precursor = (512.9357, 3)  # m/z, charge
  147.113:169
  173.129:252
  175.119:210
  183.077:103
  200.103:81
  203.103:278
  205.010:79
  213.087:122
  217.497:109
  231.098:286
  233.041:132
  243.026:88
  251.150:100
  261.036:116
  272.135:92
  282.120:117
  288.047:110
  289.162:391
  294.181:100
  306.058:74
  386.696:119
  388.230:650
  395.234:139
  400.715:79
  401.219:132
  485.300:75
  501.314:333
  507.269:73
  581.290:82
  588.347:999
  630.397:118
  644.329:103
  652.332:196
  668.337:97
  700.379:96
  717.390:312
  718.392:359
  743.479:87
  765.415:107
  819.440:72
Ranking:
  AQH(cam)LHQLAADTFK	low
  AQHLH(cam)QLAADTFK	very low
  (cam)-AQHLHQLAADTFK	very low
Assignments under the best match:
mz,ion
147.113,y1
294.181,y2
395.234,y3
581.290,y5
652.332,y6
765.415,y7
200.103,b2
507.269,b4
644.329,b5
386.696,b6²⁺
183.077,b2-NH3

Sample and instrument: The specimen is from Bos taurus. Recorded for this sample: material: anterior pituitary; treatment: high plane of nutrition; time: 21 weeks of age. Digest: trypsin. The measurements used Q Exactive HF as the mass spectrometer and HCD for fragmentation.